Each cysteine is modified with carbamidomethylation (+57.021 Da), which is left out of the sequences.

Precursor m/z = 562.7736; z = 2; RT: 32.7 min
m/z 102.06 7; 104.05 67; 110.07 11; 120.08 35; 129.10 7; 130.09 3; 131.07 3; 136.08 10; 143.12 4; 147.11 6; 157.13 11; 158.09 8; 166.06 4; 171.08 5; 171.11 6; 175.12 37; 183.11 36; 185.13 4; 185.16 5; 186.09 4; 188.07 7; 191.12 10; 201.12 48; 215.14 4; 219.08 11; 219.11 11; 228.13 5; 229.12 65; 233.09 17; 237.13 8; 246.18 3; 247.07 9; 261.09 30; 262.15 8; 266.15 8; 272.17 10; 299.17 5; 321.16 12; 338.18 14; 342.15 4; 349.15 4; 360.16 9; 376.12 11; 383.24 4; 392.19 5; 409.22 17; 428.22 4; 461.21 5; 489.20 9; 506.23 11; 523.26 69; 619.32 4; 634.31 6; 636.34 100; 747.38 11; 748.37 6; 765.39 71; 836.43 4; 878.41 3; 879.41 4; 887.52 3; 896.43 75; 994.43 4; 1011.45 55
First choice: LDMEINAYR
Posterior probability: 99%
Lower-ranked matches: -
Theoretical neutral mass: 1123.5332 Da | Error: -0.5 ppm | Backbone bonds with an ion: 8 of 8 | Precursor neutral mass: 1123.533 Da | Order taken from the database: none
Peak assignments:
y1 +R	175.12
y2 +Y	338.18
y3 +A	409.22
y4 +N	523.26
y5 +I	636.34
y6 +E	765.39
y7 +M	896.43
y8 +D	1011.45
y8++	506.23
b2 +LD	229.12
b3 +M	360.16
b4 +E	489.20
y1-NH3	158.09
y2-NH3	321.16
y3-NH3	392.19
y5-NH3	619.32
y6-H2O	747.38
y7-NH3	879.41
y8-NH3	994.43
b3-H2O	342.15
a2	201.12
a4	461.21
int. NA	186.09
int. DM-CO	219.08
int. IN	228.13
int. ME-CO	233.09
int. DM	247.07
int. ME	261.09
int. INA	299.17
int. NAY	349.15
int. DME	376.12
int. EINA	428.22
E immonium	102.06
M immonium	104.05
Y immonium	136.08

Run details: The sample was obtained from Homo sapiens. Fragmentation = HCD.